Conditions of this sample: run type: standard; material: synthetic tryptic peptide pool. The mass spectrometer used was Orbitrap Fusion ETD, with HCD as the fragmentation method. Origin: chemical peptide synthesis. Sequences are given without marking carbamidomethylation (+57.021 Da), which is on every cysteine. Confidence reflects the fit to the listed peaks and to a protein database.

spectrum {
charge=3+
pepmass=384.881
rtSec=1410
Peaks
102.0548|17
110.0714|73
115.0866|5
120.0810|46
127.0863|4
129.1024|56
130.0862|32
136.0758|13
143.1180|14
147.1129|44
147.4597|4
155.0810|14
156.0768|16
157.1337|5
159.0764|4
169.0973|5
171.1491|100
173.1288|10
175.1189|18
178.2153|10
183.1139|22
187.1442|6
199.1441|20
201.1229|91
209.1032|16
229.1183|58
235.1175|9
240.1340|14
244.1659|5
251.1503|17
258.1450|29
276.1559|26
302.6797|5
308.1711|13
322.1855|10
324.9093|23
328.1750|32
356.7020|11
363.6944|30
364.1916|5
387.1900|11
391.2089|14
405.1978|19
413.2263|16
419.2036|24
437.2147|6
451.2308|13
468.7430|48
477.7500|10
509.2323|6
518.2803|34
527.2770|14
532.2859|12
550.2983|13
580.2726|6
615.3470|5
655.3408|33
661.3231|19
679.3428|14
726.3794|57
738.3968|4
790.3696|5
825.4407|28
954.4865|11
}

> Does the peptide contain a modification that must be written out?
No, none.

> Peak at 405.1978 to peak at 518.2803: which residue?
Difference 113.0825, in line with leucine or isoleucine (L/I) (residue mass 113.0841).

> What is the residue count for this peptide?
Length: 10 residues.

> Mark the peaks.
ion	m/z
y1	147.11
y2	276.16
y3	405.20
y4	518.28
y5	655.34
y6	726.38
y6 2+	363.69
y7	825.44
y7 2+	413.23
y8	954.49
y8 2+	477.75
y9 2+	527.28
b2	199.14
y1-H2O	129.10
y1-NH3	130.09
y2-H2O	258.15
y3-H2O	387.19
y8-H2O 2+	468.74
a2	171.15
int(VE-CO)	201.12
int(AH)	209.10
int(VE)	229.12
int(HL)	251.15
int(VAH)	308.17
int(AHL)	322.19
int(EVAH)	437.21
int(AHLE)	451.23
int(HLEE)	509.23
imm(E)	102.05
imm(H)	110.07
y6 2+ isotope	364.19

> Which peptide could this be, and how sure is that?
1. VVEVAHLEEK | 99%